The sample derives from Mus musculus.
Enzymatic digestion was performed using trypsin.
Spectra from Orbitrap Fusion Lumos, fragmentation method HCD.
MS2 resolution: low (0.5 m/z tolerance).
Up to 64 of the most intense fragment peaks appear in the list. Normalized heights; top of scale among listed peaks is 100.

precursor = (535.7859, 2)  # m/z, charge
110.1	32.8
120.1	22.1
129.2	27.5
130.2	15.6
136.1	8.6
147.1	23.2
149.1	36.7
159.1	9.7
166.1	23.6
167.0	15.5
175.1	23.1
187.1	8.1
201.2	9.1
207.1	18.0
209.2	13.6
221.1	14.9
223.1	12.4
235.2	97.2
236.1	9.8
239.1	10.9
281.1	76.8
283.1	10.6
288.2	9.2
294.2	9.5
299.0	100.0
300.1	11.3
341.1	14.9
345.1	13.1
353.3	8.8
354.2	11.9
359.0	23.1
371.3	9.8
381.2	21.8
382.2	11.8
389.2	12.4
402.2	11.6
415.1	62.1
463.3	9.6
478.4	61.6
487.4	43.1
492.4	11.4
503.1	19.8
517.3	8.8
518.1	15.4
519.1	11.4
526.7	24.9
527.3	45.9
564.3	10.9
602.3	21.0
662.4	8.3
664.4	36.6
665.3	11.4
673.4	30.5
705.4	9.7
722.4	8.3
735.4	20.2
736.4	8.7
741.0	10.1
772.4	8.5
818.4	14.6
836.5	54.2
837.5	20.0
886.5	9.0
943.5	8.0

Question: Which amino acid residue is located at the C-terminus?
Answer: K, that is, lysine.

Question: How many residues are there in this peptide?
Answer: Peptide length = 10 residues.

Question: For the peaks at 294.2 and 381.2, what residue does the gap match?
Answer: The match is serine (S): gap 87.0, residue mass 87.0.

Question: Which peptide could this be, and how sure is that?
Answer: PHTAPSVSFK
Probability correct: 99%
Not ruled out: n/a

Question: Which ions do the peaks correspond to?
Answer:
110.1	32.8 H immonium
120.1	22.1 F immonium
129.2	27.5 y1-H2O
130.2	15.6 none
136.1	8.6 none
147.1	23.2 y1
149.1	36.7 none
159.1	9.7 none
166.1	23.6 none
167.0	15.5 none
175.1	23.1 none
187.1	8.1 none
201.2	9.1 none
207.1	18.0 a2
209.2	13.6 none
221.1	14.9 none
223.1	12.4 none
235.2	97.2 b2
236.1	9.8 none
239.1	10.9 none
281.1	76.8 none
283.1	10.6 none
288.2	9.2 none
294.2	9.5 y2
299.0	100.0 none
300.1	11.3 none
341.1	14.9 none
345.1	13.1 none
353.3	8.8 none
354.2	11.9 none
359.0	23.1 none
371.3	9.8 none
381.2	21.8 y3
382.2	11.8 none
389.2	12.4 b4-H2O
402.2	11.6 none
415.1	62.1 none
463.3	9.6 y4-NH3
478.4	61.6 none
487.4	43.1 y9++
492.4	11.4 none
503.1	19.8 none
517.3	8.8 none
518.1	15.4 none
519.1	11.4 none
526.7	24.9 prec-H2O++
527.3	45.9 none
564.3	10.9 none
602.3	21.0 none
662.4	8.3 none
664.4	36.6 y6
665.3	11.4 y6 13C
673.4	30.5 none
705.4	9.7 none
722.4	8.3 none
735.4	20.2 y7
736.4	8.7 y7 13C
741.0	10.1 none
772.4	8.5 none
818.4	14.6 y8-H2O
836.5	54.2 y8
837.5	20.0 y8 13C
886.5	9.0 none
943.5	8.0 none

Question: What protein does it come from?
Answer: Integrin alpha-2 (Itga2, Q62469), residues 1026 to 1035.